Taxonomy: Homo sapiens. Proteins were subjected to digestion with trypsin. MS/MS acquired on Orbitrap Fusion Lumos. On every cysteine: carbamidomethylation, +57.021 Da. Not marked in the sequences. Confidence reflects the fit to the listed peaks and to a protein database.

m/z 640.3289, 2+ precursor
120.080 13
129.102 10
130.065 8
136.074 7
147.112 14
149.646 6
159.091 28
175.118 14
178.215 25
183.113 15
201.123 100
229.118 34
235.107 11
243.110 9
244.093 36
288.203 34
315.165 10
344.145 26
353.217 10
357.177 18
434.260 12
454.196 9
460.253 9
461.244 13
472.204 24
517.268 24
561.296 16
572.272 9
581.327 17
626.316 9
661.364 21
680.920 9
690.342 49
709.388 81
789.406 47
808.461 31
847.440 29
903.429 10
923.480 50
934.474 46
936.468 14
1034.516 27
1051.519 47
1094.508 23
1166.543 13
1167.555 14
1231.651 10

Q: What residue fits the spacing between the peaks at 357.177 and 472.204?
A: The spacing comes out at 115.027. That corresponds to aspartate (D), residue mass 115.027.

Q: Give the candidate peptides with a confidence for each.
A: DIQDVGAFSTVK
Estimated confidence: confident, 99%

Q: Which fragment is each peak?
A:
147.112	y1+
434.260	y4+
581.327	y5+
709.388	y7+
808.461	y8+
923.480	y9+
229.118	b2+
357.177	b3+
472.204	b4+
129.102	y1-H2O+
1034.516	y10-NH3+
517.268	y10-H2O++
454.196	b4-H2O+
201.123	a2+
235.107	int. FS
244.093	int. QD
120.080	imm. F
Probably co-isolated: LDDFVETGDIR, charge 2, m/z 640.31; its peaks: y1+ 175.118, y2+ 288.203, b3+ 344.145, y4+ 460.253, y5+ 561.296, y6+ 690.342, y7+ 789.406